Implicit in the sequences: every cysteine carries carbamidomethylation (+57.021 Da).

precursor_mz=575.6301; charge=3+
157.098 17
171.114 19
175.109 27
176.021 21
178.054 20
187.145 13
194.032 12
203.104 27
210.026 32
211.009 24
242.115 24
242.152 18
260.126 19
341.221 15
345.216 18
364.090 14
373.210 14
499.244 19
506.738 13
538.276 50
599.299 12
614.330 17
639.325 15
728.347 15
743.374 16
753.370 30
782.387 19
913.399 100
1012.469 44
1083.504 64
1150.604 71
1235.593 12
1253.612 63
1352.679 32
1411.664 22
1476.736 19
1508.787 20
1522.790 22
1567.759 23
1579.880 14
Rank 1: TTGLVGLAVCNTPHER (confidence 0.99)
Theoretical neutral mass: 1723.8676 Da
Share of listed intensity explained: 61%
Backbone bonds with an ion: 10 of 15
From protein: NADH dehydrogenase [ubiquinone] 1 alpha subcomplex subunit 5 (NDUFA5, Q16718)
Protein positions: 8-23
Protein's organism: Homo sapiens
Order not fixed by the main ion series: G6-L7, P13-R16
Ions assigned:
157.098: internal VG
171.114: internal GL
175.109: a2
203.104: b2
242.115: b3-H2O
242.152: internal GLA
260.126: b3
341.221: internal VGLA
345.216: a4
373.210: b4
506.738: y8++
538.276: y4
639.325: y5
753.370: y6
913.399: y7
1012.469: y8
1083.504: y9
1235.593: y11-H2O
1253.612: y11
1352.679: y12
1522.790: y14

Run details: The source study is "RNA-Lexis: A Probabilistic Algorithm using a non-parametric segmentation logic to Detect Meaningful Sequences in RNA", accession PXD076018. Material from Homo sapiens was analysed. Enzyme: trypsin. Which instrument? Orbitrap Exploris 480. The software merged each recognised isotope cluster into one peak at charge 1.